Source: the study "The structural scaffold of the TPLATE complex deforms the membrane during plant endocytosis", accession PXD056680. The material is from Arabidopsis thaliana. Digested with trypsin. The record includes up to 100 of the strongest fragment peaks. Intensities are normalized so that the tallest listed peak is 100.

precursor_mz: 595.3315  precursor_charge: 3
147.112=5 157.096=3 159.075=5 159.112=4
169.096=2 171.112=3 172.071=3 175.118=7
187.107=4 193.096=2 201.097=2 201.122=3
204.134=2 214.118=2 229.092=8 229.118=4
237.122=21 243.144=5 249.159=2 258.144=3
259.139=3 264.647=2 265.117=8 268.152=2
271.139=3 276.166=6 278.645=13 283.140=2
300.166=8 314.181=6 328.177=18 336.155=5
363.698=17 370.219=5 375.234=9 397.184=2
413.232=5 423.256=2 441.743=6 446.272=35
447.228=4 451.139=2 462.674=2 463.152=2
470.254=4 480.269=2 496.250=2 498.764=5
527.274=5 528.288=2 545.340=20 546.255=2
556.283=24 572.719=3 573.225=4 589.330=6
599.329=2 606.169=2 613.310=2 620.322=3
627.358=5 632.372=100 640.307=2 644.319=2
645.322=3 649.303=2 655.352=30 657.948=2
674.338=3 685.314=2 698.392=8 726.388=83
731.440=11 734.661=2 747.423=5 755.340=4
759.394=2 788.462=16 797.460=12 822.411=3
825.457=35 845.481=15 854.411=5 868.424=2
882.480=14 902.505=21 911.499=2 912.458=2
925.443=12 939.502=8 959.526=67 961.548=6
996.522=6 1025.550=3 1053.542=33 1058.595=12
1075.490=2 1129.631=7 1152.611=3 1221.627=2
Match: RVNE[Carbamidomethyl]VAVGGGGVSVAVTR
Confidence: 85%
Not ruled out: other 15%
PTMs: carbamidomethylation on E4
Molecular formula: C74H130N26O25
Monoisotopic mass: 1782.9700 Da
Intensity explained: 81%
Neutral mass: 1782.973 Da
Residues whose order the peaks leave open: R1-N3
Peak annotations: internal VG 157.096 | internal VS-CO 159.112 | internal VS-H2O 169.096 | internal VA 171.112 | internal GGG 172.071 | y1 175.118 | internal VS 187.107 | internal VT 201.122 | internal VN 214.118 | internal GGGG 229.092 | internal SVA 258.144 | y2-NH3 259.139 | internal VGGG 271.139 | y2 276.166 | b4^2+ 278.645 | b5^2+ 328.177 | b6^2+ 363.698 | b3 370.219 | y3 375.234 | b7^2+ 413.232 | b8^2+ 441.743 | y4 446.272 | b9^2+ 470.254 | y11^2+ 480.269 | b10^2+ 498.764 | b11^2+ 527.274 | a4 528.288 | y5 545.340 | b4 556.283 | precursor-H2O^3+ 589.330 | b13^2+ 620.322 | a5 627.358 | y6 632.372 | b5 655.352 | a6 698.392 | b6 726.388 | y7 731.440 | y8 788.462 | a7 797.460 | b7 825.457 | y9 845.481 | b8 882.480 | y10 902.505 | a9 911.499 | b9 939.502 | y11 959.526 | b10 996.522 | a11 1025.550 | b11 1053.542 | y12 1058.595 | y13 1129.631 | b12 1152.611 | b13-H2O 1221.627